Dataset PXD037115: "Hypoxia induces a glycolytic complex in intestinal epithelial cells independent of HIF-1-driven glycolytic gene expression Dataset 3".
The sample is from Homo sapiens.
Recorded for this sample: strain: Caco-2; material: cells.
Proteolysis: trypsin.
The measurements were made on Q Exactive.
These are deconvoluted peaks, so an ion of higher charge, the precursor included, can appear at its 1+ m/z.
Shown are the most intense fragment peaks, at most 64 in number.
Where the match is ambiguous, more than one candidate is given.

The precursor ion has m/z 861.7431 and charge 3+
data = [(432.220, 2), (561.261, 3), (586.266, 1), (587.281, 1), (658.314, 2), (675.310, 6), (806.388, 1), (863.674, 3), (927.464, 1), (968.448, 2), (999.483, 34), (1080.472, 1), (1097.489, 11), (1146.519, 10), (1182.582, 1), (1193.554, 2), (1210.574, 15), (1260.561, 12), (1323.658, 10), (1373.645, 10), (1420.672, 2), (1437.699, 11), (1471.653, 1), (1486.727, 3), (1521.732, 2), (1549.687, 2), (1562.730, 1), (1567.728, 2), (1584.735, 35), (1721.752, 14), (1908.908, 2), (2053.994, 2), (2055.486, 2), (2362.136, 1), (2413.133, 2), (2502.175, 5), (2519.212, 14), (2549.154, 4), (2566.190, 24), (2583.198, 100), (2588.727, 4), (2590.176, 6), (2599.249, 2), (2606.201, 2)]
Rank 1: KDQQSAFYEILNM(ox)PNLNEEQR
Match probability: 99%
Error: +0.1 ppm | Explained intensity: 74% | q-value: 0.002 | From protein: Immunoglobulin G-binding protein A (spa, P38507) | Location: 102-122 | Residues whose order the peaks leave open: K1-S5, F7-Y8, P14-L16, E19-R21
Ion assignments: y3 at 432.220; y4 at 561.261; b5 at 587.281; b6 at 658.314; y5 at 675.310; b8 at 968.448; y8 at 999.483; b9 at 1097.489; y9 at 1146.519; a10 at 1182.582; b10-NH3 at 1193.554; b10 at 1210.574; y10 at 1260.561; b11 at 1323.658; y11 at 1373.645; b12-NH3 at 1420.672; b12 at 1437.699; y12 at 1486.727; b13 at 1584.735; b16 at 1908.908; precursor at 2583.198